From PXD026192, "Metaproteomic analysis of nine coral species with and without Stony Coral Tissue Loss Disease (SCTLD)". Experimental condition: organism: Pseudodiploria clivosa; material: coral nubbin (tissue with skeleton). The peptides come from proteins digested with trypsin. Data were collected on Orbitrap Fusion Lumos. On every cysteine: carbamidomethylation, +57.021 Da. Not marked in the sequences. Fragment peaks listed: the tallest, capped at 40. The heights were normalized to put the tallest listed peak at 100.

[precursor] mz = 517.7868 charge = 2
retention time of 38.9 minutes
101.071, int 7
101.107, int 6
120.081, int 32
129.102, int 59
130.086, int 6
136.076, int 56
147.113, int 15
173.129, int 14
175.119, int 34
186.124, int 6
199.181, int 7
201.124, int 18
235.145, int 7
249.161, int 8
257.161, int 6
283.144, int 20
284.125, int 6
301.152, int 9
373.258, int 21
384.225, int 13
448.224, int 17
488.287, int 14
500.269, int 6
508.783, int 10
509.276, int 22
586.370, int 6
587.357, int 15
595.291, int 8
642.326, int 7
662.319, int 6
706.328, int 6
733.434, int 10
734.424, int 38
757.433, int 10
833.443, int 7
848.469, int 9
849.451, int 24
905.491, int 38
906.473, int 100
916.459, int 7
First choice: KGN(+0.98)FVN(+0.98)VVR
Estimated confidence: secure
Could also be: -
Modified residues: deamidation on N3 and deamidation on N6
Molecular formula: C46H75N13O14
Residues the ladder does not order: none
Annotation:
  101.107 a1
  120.081 imm F
  175.119 y1
  186.124 b2
  257.161 y2-NH3
  283.144 b3-H2O
  284.125 b3-NH3
  301.152 b3
  373.258 y3
  448.224 b4
  488.287 y4
  508.783 precursor-H2O^2
  509.276 precursor-NH3^2
  587.357 y5
  662.319 b6
  734.424 y6
  849.451 y7
  906.473 y8